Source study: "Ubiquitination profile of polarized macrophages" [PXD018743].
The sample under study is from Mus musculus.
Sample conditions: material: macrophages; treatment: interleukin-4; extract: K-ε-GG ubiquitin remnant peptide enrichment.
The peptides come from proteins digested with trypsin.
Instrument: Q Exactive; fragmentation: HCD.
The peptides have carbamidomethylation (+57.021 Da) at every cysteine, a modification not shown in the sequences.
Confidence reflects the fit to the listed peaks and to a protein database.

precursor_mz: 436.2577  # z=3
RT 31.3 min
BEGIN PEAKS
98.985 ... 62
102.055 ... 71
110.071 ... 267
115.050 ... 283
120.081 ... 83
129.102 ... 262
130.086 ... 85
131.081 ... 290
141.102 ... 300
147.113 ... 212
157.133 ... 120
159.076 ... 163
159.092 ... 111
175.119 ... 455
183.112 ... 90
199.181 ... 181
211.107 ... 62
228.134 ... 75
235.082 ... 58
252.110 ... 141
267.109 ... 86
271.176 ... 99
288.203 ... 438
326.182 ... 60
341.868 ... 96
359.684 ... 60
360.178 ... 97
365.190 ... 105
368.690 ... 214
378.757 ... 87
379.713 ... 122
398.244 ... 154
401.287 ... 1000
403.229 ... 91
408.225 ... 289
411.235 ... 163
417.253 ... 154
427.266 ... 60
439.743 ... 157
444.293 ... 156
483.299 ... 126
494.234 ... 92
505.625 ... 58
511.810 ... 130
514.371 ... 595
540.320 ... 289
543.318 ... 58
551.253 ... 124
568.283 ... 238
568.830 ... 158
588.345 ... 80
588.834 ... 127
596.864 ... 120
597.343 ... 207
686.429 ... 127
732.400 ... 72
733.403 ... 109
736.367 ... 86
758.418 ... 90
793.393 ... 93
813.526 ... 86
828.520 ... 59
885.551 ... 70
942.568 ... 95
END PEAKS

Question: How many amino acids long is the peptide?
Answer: 10 residues in total.

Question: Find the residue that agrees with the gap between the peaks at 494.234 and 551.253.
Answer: Observed 57.019, residue mass 57.021, matched to glycine (G).

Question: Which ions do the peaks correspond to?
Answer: 102.055 [imm(E)], 110.071 [imm(H)], 175.119 [y1], 211.107 [b2-NH3], 228.134 [b2], 252.110 [NH internal], 267.109 [HE internal], 271.176 [y2-NH3], 288.203 [y2], 365.190 [b3], 378.757 [y5++], 401.287 [y3], 494.234 [b4], 514.371 [y4], 540.320 [y8++], 551.253 [b5], 588.834 [y9-NH3++], 597.343 [y9++], 793.393 [b6], 813.526 [y6], 942.568 [y7]

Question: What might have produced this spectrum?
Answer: LNHEGK[+114.0429]IILR
Chance of being right: 99%

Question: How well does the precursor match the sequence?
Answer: From the calculated m/z, 436.2578, an error of -0.3 ppm follows.

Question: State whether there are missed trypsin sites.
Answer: It has none.